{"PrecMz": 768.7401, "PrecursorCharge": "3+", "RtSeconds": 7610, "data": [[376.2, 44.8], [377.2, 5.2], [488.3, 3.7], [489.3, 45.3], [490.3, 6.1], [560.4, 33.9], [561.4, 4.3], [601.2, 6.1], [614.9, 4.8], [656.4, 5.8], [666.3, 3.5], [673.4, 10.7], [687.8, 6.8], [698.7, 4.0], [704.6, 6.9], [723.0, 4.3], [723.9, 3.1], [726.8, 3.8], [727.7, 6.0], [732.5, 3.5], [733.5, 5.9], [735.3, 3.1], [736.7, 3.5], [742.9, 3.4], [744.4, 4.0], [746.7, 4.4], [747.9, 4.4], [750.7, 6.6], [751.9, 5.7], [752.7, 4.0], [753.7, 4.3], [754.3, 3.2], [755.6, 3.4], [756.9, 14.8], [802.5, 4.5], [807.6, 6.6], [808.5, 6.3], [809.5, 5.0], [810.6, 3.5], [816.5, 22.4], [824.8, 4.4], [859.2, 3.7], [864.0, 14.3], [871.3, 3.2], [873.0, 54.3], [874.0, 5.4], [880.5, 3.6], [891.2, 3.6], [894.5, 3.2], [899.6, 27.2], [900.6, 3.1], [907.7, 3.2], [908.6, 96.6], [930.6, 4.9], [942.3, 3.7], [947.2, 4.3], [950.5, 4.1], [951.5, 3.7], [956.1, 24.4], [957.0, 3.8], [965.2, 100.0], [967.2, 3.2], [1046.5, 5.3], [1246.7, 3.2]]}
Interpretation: HSFGPLDYESLQQELALK[TMT6plex] - 99%
Calculated monoisotopic mass: 2303.2001 Da
Cleavages seen: 10 of 17
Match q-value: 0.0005
From protein: Isoform 3 of Glutaminase kidney isoform, mitochondrial (GLS, O94925-3)
Location: 551-568
Species: Homo sapiens
Residues the ladder does not order: H1-F3, G4-D7, Y8-E9, S10-L11
Assignments:
376.2,y1
489.3,y2
560.4,y3
673.4,y4
802.5,y5
930.6,y6
967.2,y15++
754.3,b7
1046.5,b9
1246.7,b11
687.8,b12++
816.5,b14++
873.0,b15++
908.6,b16++
965.2,b17++
864.0,b15-H2O++
899.6,b16-H2O++
956.1,b17-H2O++
377.2,y1 M+1
490.3,y2 M+1
561.4,y3 M+1

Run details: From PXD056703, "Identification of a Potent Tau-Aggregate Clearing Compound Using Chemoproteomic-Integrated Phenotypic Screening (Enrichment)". Biological source: Homo sapiens. Recorded for this sample: strain: SH-SY5Y; material: cell lysate; extract: streptavidin enrichment of probe-labelled proteins. Digestion of the proteins employed trypsin. MS instrument: Orbitrap Fusion Lumos | fragmentation: CID. The fragment scans are low resolution (about ±0.5 m/z).